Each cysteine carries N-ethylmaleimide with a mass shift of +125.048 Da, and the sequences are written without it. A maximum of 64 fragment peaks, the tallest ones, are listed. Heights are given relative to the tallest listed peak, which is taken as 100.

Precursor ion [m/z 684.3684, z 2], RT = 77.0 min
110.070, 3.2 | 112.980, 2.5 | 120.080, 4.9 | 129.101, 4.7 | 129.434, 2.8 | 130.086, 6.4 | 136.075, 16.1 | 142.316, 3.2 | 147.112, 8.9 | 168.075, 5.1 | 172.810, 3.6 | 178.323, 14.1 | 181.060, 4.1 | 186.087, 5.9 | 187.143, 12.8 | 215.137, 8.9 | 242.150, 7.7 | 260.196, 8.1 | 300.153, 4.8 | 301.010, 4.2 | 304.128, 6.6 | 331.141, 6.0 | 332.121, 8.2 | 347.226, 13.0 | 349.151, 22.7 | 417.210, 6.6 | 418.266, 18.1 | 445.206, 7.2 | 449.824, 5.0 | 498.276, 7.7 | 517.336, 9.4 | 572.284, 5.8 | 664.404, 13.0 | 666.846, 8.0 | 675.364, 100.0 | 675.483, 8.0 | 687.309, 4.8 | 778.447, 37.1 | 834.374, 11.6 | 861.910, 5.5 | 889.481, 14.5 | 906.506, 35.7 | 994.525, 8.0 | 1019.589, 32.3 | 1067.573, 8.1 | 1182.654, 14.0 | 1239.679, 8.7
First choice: QGYLQNFVASLK
ID confidence: high, 99%
Mods: none; Calculated monoisotopic mass: 1366.7245 Da; Mass error: -1.6 ppm; Intensity explained: 77%; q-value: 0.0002; Order not shown by the fragments: none
Fragment ions: y1 147.112, y2 260.196, y3 347.226, y4 418.266, y5 517.336, y6 664.404, y7 778.447, y8 906.506, y9 1019.589, y10 1182.654, y11 1239.679, b2 186.087, b3 349.151, y1-18 129.101, y1-17 130.086, y8-17 889.481, b2-18 168.075, b3-18 331.141, b3-17 332.121, b4-17 445.206, b5-18 572.284, b6-17 687.309, b7-17 834.374, prec-18^2 675.364, LQ internal 242.150, immonium F 120.080, immonium Y 136.075

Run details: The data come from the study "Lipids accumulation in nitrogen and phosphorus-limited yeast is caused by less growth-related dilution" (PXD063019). Species in the dataset: Yarrowia lipolytica and Rhodotorula toruloides. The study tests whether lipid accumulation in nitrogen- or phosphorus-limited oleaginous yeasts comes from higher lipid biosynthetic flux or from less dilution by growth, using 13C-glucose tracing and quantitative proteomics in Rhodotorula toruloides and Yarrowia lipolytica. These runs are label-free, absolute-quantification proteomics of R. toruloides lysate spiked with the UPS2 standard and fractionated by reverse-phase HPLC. Sample details: strain: IFO0880; material: cells; method: label-free data-dependent acquisition, Orbitrap Fusion Lumos. enzyme=trypsin. Fragmented by HCD.